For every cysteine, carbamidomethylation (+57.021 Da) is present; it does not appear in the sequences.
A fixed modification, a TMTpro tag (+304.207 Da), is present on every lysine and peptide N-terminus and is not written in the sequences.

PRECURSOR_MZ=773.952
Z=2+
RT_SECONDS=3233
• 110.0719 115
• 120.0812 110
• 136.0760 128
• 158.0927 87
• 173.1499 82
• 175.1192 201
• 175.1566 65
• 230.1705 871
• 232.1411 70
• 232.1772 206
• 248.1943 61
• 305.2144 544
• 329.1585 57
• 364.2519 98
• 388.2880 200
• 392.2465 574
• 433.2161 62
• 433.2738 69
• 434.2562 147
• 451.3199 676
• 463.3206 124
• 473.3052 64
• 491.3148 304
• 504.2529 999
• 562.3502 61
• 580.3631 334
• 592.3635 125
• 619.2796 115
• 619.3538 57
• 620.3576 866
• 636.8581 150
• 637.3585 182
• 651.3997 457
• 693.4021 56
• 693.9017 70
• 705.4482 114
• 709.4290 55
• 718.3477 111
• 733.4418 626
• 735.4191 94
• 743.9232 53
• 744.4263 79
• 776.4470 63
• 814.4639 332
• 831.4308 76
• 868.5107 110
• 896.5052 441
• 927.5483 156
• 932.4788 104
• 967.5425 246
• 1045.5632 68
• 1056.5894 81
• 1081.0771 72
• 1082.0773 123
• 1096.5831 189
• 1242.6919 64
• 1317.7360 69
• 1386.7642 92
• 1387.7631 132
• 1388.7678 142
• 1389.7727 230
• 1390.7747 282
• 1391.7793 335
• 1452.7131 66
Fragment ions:
m/z 451.3199: y1 +K
m/z 580.3631: y2 +E
m/z 651.3997: y3 +A
m/z 814.4639: y4 +Y
m/z 927.5483: y5 +L
m/z 1056.5894: y6 +E
m/z 392.2465: b1 +S
m/z 491.3148: b2 +V
m/z 620.3576: b3 +E
m/z 733.4418: b4 +L
m/z 896.5052: b5 +Y
m/z 967.5425: b6 +A
m/z 1096.5831: b7 +E
m/z 562.3502: y2-H2O
m/z 473.3052: b2-H2O
m/z 364.2519: a1
m/z 463.3206: a2
m/z 592.3635: a3
m/z 705.4482: a4
m/z 868.5107: a5
m/z 136.0760: imm(Y)
m/z 305.2144: cleaved tag
What it could be:
#1 SVELYAEK | 99%
Molecular formula: C58[13C]14H117N11[15N]4O21 | Theoretical neutral mass: 1545.8900 Da | Share of listed intensity explained: 51% | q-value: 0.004 | Termini: one end was not made by the enzyme

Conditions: The sample is from Arabidopsis thaliana. Sample conditions: material: seedlings; medium: MS solid medium. The peptides result from digestion with trypsin. Mass spectrometer: Q Exactive HF. Fragmentation method: HCD.